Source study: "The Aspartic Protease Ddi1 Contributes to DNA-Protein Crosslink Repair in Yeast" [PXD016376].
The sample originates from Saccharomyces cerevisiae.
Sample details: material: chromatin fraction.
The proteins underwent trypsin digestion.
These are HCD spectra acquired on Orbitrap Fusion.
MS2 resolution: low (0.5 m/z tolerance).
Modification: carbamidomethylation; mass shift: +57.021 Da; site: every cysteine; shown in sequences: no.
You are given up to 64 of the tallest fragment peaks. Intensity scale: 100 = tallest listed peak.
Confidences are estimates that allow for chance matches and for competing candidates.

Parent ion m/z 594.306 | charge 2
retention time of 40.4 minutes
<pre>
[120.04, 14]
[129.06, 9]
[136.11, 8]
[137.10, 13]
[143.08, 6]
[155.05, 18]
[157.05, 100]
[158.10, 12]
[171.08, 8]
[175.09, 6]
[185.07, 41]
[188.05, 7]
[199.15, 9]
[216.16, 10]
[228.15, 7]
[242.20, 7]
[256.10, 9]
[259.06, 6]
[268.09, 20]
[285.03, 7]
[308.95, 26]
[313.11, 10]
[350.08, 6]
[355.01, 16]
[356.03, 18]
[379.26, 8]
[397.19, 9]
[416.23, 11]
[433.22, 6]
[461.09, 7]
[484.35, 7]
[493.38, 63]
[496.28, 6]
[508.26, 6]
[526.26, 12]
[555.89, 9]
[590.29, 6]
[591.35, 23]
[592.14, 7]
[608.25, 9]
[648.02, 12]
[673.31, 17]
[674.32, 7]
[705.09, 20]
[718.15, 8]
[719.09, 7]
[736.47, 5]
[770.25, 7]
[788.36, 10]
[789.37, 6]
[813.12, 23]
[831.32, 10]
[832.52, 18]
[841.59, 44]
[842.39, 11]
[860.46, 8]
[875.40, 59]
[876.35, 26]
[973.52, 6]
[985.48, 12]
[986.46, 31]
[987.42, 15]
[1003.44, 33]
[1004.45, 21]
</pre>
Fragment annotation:
mz,ion
155.05,y1 +K[+8.0142]
268.09,y2 +I
397.19,y3 +E
526.26,y4 +E
673.31,y5 +F
788.36,y6 +D
875.40,y7 +S
1003.44,y8 +Q
185.07,b2 +AL
313.11,b3 +Q
137.10,y1-H2O
379.26,y3-H2O
508.26,y4-H2O
770.25,y6-H2O
986.46,y8-NH3
493.38,y8-H2O++
157.05,a2
285.03,a3
120.04,Imm-F
674.32,y5 iso1
789.37,y6 iso1
876.35,y7 iso1
987.42,y8-NH3 iso1
1004.45,y8 iso1
Interpretation: ALQSDFEEIK[+8.0142]
Estimated confidence: almost certain
Formula: C46[13C]6H82N10[15N]2O19
Calculated mass: 1186.5961 Da
Matched intensity: 56%
Cleavages seen: 8 of 9
Organism: Saccharomyces cerevisiae